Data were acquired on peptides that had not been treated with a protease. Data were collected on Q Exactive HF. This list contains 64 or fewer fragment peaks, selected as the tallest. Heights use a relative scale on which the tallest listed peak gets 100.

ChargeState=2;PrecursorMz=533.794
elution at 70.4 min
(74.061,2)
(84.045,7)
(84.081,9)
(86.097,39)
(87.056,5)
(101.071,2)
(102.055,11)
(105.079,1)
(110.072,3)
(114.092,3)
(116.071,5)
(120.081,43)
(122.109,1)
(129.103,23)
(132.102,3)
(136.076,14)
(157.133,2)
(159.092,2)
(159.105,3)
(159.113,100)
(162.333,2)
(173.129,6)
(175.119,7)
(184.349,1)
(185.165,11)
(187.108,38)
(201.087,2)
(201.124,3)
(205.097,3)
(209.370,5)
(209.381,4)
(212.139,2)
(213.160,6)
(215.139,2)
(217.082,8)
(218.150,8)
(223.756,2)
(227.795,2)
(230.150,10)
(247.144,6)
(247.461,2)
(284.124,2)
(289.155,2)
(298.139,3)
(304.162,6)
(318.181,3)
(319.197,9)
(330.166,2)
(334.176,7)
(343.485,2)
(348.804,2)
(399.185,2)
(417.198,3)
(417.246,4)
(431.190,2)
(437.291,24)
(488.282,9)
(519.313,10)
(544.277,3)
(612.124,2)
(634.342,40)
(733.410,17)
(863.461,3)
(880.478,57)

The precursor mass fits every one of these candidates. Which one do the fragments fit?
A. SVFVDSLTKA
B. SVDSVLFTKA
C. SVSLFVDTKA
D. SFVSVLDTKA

A. The number of matched b and y ions is 8 for A, 4 for B, 4 for C and 4 for D.

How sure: 0.99
Fragment assignments:
ion	m/z
a2	159.11
y8	880.48
Imm-F	120.08
y6	634.34
Imm-L/I	86.10
b2	187.11
y7	733.41
internal TK	230.15
y5	519.31
y3	319.20
Imm-K-NH3	84.08
y2	218.15
b3	334.18
internal VF	247.14
y2-NH3	201.12
internal DSLT	417.20
internal LT	215.14
Imm-T	74.06
internal TK-H2O	212.14